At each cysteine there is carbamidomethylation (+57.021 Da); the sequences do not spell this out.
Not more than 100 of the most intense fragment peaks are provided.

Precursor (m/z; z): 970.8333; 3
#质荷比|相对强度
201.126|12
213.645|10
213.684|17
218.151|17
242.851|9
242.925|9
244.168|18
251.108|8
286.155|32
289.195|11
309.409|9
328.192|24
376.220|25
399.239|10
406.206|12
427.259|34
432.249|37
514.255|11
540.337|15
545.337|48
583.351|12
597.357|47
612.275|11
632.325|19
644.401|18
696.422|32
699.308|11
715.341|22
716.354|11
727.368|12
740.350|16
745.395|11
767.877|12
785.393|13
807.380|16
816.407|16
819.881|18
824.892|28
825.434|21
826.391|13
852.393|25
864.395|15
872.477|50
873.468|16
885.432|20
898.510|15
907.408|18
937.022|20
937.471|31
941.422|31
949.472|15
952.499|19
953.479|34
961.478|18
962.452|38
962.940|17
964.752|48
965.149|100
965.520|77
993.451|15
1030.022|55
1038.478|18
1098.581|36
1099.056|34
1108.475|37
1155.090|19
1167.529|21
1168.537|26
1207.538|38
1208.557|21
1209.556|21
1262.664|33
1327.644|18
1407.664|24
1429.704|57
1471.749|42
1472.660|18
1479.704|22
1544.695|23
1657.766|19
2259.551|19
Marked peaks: 201.126 is y2-NH3+, 218.151 is y2+, 376.220 is y4+, 824.892 is b13++, 852.393 is b7+, 864.395 is b14-H2O++, 872.477 is y17++, 965.149 is precursor-NH3+++, 1030.022 is y19++, 1038.478 is b8+, 1098.581 is y20++, 1155.090 is y21++, 1167.529 is b9+, 1168.537 is b9+ iso1, 1209.556 is b21-H2O++, 1262.664 is y13+
Peptide: EKDNDLHWEPIRDPAGGQYLTVSAAK
Conf.: fairly high, 90%
Other possibilities: n/a
PTMs: none
Elemental formula: C128H196N36O42
Precursor mass error: +16.2 ppm
Bonds covered: 8 of 25
Species: Homo sapiens
Neutral mass: 2909.478 Da

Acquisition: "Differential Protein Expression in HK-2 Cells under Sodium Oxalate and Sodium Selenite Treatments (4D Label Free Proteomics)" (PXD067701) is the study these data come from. The specimen is from Homo sapiens. Conditions of this sample: strain: HK-2; material: cells; treatment: sodium oxalate. Proteins were proteolysed with trypsin. Instrument and fragmentation method: Q Exactive, HCD.